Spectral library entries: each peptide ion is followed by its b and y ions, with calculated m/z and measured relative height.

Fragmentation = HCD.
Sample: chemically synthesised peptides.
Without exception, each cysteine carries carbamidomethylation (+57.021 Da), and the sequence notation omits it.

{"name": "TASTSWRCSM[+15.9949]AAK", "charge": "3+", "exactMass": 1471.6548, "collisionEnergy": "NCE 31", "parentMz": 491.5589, "ions": [[650.792, 999, "y(11) 2+"], [145.097, 540, "y(3) 2+"], [173.092, 266, "b(2)"], [686.311, 241, "y(12) 2+"], [147.113, 113, "y(1)"], [607.276, 109, "y(10) 2+"], [556.752, 103, "y(9) 2+"], [218.150, 52, "y(2)"], [289.187, 26, "y(3)"], [513.236, 17, "y(8) 2+"], [436.222, 14, "y(4)"], [260.124, 13, "b(3)"], [523.254, 12, "y(5)"]]}

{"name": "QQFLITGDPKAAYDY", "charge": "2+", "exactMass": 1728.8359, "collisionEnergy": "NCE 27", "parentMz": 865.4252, "ions": [[827.393, 999, "y(7)"], [1100.490, 373, "y(10)"], [257.124, 325, "b(2)"], [404.193, 234, "b(3)"], [1213.573, 185, "y(11)"], [517.277, 169, "b(4)"], [999.442, 141, "y(9)"], [297.108, 134, "y(2)"], [1473.726, 103, "y(13)"], [1326.658, 82, "y(12)"], [630.361, 81, "b(5)"], [182.081, 58, "y(1)"], [903.457, 49, "b(8)"], [460.171, 42, "y(3)"], [942.420, 28, "y(8)"], [731.409, 28, "b(6)"], [774.888, 24, "b(14) 2+"], [1270.679, 21, "b(12)"], [730.341, 19, "y(6)"], [602.246, 16, "y(5)"], [1199.642, 11, "b(11)"], [531.209, 9, "y(4)"], [788.430, 7, "b(7)"], [1433.742, 5, "b(13)"], [635.843, 5, "b(12) 2+"], [607.290, 4, "y(11) 2+"], [717.375, 4, "b(13) 2+"]]}

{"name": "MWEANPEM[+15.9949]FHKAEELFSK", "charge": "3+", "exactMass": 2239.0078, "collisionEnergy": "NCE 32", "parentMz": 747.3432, "ions": [[804.890, 999, "y(13) 2+"], [318.127, 964, "b(2)"], [234.145, 682, "y(2)"], [147.113, 491, "y(1)"], [381.213, 456, "y(3)"], [897.430, 361, "y(15) 2+"], [961.951, 356, "y(16) 2+"], [447.170, 311, "b(3)"], [861.911, 287, "y(14) 2+"], [823.420, 269, "y(7)"], [494.297, 254, "y(4)"], [951.515, 231, "y(8)"], [691.842, 178, "y(11) 2+"], [623.340, 175, "y(5)"], [752.383, 160, "y(6)"], [1088.573, 160, "y(9)"], [1235.642, 154, "y(10)"], [1054.991, 95, "y(17) 2+"], [756.364, 88, "y(12) 2+"], [518.207, 81, "b(4)"], [1382.677, 73, "y(11)"], [1608.773, 65, "y(13)"], [544.790, 56, "y(9) 2+"]]}